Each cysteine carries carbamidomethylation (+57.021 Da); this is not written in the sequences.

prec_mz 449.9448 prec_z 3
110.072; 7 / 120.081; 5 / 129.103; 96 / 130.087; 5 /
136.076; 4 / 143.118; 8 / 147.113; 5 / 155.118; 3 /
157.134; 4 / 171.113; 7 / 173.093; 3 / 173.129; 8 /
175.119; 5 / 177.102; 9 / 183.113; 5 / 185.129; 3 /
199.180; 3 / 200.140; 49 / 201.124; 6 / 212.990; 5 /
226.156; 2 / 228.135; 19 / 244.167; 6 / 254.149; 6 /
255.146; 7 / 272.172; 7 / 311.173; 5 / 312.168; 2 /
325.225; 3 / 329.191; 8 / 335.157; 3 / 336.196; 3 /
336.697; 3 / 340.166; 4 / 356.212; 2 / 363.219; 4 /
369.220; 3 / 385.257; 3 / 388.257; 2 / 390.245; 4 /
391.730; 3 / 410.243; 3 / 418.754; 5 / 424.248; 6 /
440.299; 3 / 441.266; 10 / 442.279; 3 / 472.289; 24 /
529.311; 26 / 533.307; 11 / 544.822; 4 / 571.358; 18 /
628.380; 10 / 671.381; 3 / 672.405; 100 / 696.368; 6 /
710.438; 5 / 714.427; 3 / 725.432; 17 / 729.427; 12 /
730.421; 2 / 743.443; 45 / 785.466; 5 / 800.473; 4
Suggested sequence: RAVLQAAHIAGLK - probable, 90%
Molecular formula: C60H106N20O15 | Theoretical neutral mass: 1346.8147 Da | Error: -1.5 ppm | Intensity explained: 20% | Bond coverage: 6 of 12 | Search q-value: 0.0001 | Organism: Danio rerio | Neutral mass: 1346.813 Da
Interpreted peaks:
110.072; 7 (Imm-H) / 120.081; 5 (unknown) / 129.103; 96 (y1-H2O) / 130.087; 5 (y1-NH3) /
136.076; 4 (unknown) / 143.118; 8 (unknown) / 147.113; 5 (y1) / 155.118; 3 (unknown) /
157.134; 4 (unknown) / 171.113; 7 (unknown) / 173.093; 3 (unknown) / 173.129; 8 (unknown) /
175.119; 5 (unknown) / 177.102; 9 (unknown) / 183.113; 5 (unknown) / 185.129; 3 (unknown) /
199.180; 3 (unknown) / 200.140; 49 (unknown) / 201.124; 6 (unknown) / 212.990; 5 (unknown) /
226.156; 2 (unknown) / 228.135; 19 (unknown) / 244.167; 6 (unknown) / 254.149; 6 (unknown) /
255.146; 7 (unknown) / 272.172; 7 (unknown) / 311.173; 5 (unknown) / 312.168; 2 (unknown) /
325.225; 3 (unknown) / 329.191; 8 (unknown) / 335.157; 3 (unknown) / 336.196; 3 (unknown) /
336.697; 3 (unknown) / 340.166; 4 (unknown) / 356.212; 2 (unknown) / 363.219; 4 (unknown) /
369.220; 3 (unknown) / 385.257; 3 (unknown) / 388.257; 2 (y4) / 390.245; 4 (unknown) /
391.730; 3 (unknown) / 410.243; 3 (unknown) / 418.754; 5 (unknown) / 424.248; 6 (b8^2) /
440.299; 3 (b4) / 441.266; 10 (unknown) / 442.279; 3 (unknown) / 472.289; 24 (unknown) /
529.311; 26 (unknown) / 533.307; 11 (unknown) / 544.822; 4 (b11^2) / 571.358; 18 (unknown) /
628.380; 10 (unknown) / 671.381; 3 (unknown) / 672.405; 100 (unknown) / 696.368; 6 (unknown) /
710.438; 5 (b7) / 714.427; 3 (unknown) / 725.432; 17 (unknown) / 729.427; 12 (unknown) /
730.421; 2 (unknown) / 743.443; 45 (unknown) / 785.466; 5 (unknown) / 800.473; 4 (unknown)

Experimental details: The sample was sourced from Danio rerio. Peptides were produced with trypsin as the protease. The peptide ions were fragmented by HCD; the mass spectrometer was Q Exactive HF.